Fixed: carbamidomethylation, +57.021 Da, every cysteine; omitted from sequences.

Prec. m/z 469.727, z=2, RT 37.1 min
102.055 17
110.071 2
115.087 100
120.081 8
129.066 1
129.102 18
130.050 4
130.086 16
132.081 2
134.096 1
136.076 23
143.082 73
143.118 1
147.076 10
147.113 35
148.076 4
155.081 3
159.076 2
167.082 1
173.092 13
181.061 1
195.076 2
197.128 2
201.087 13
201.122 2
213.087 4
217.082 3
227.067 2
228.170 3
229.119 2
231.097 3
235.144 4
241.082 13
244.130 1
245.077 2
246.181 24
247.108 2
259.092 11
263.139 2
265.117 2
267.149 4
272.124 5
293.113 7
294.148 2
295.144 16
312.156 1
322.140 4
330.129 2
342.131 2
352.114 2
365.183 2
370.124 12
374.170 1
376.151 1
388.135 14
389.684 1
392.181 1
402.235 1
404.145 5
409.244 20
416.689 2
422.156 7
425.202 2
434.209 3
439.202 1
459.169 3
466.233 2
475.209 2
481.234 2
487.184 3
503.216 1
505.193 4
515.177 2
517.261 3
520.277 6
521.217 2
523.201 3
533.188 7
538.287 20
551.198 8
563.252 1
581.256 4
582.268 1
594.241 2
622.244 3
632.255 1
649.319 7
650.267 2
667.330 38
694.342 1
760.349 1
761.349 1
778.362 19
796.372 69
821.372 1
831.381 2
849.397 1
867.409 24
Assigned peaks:
mz,ion
147.113,y1 +K
246.181,y2 +V
409.244,y3 +Y
538.287,y4 +E
667.330,y5 +E
796.372,y6 +Q[+0.9840]
867.409,y7 +A
434.209,y7 2+
143.082,b2 +AA
272.124,b3 +Q[+0.9840]
129.102,y1-H2O
130.086,y1-NH3
228.170,y2-H2O
520.277,y4-H2O
649.319,y5-H2O
778.362,y6-H2O
389.684,y6-H2O 2+
849.397,y7-H2O
425.202,y7-H2O 2+
115.087,a2
244.130,a3
173.092,internal-AQ[+0.9840]-CO
201.087,internal-AQ[+0.9840]
231.097,internal-Q[+0.9840]E-CO
235.144,internal-YV-CO
241.082,internal-Q[+0.9840]E-H2O
259.092,internal-Q[+0.9840]E
263.139,internal-YV
265.117,internal-EY-CO
293.113,internal-EY
330.129,internal-AQ[+0.9840]E
370.124,internal-Q[+0.9840]EE-H2O
374.170,internal-EYV-H2O
388.135,internal-Q[+0.9840]EE
392.181,internal-EYV
404.145,internal-EEY-H2O
422.156,internal-EEY
459.169,internal-AQ[+0.9840]EE
551.198,internal-Q[+0.9840]EEY
102.055,E immonium
136.076,Y immonium
Candidates, best first:
1. AAQ[+0.9840]EEYVK | 0.99
PTMs: deamidation on Q3 | Bond coverage: 7 of 7 | Protein match: Fructose-bisphosphate aldolase A (ALDOA, P04075) | Location: 323-330 | Species: Homo sapiens | Precursor neutral mass: 937.439 Da | Order taken from the database: none
Looks chimeric with: EDIDTAM[+15.9949]K/2 at m/z 469.71, with b2 245.077, y2 294.148, y3 365.183, y4 466.233, y5 581.256, y6 694.342

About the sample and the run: Taxon: Homo sapiens. Conditions of this sample: material: colorectal tissue, microdissected cells (FFPE); clinical group: adenoma. The protease used was trypsin. Fragmentation type: HCD.